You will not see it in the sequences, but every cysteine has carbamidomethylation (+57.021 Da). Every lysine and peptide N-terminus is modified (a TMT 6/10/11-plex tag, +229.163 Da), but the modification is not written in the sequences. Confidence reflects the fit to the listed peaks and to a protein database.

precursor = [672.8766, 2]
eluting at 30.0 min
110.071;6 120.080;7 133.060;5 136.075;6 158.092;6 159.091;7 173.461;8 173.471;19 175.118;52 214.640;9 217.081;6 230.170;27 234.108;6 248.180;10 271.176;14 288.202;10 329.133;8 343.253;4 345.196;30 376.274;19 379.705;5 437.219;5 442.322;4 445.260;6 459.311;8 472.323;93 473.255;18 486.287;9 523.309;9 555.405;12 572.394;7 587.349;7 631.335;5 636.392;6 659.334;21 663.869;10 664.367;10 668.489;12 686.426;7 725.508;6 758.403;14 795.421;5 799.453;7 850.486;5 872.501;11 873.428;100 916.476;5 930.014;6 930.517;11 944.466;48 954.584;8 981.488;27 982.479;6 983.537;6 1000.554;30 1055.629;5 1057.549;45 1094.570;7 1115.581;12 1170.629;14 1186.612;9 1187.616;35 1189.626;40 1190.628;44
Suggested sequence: DQWVDALIR, 0.99
Modifications: only the fixed ones
Mass error: -1.0 ppm
Explained intensity: 58%
From protein: GTPase-activating protein (GAP)-like protein (CTHT_0073150, G0SHS0)
Residues: 942-950
Taxon: Chaetomium thermophilum
Precursor neutral mass: 1343.739 Da
Peak labels:
| m/z | ion |
|---|---|
| 175.118 | y1 +R |
| 288.202 | y2 +I |
| 472.323 | y4 +AL |
| 587.349 | y5 +D |
| 872.501 | y7 +WV |
| 1000.554 | y8 +Q |
| 345.196 | b1 +D |
| 473.255 | b2 +Q |
| 659.334 | b3 +W |
| 758.403 | b4 +V |
| 873.428 | b5 +D |
| 944.466 | b6 +A |
| 1057.549 | b7 +L |
| 1170.629 | b8 +I |
| 158.092 | y1-NH3 |
| 271.176 | y2-NH3 |
| 983.537 | y8-NH3 |
| 445.260 | a2 |
| 631.335 | a3 |
| 916.476 | a6 |
| 663.869 | p-H2O(2+) |
| 664.367 | p-NH3(2+) |
| 159.091 | imm(W) |
| 230.170 | cleaved tag |

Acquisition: Sampled organism(s): Thermochaetoides thermophila. Experimental condition: strain: CGMCC 3.17990; material: mycelium; medium: CCM medium; time: 3 days growth; temperature: 30, 50 and 55 °C mixed in one TMT set; fraction: 4. Proteins were digested with trypsin. How were the spectra acquired? On Q Exactive Plus, using HCD.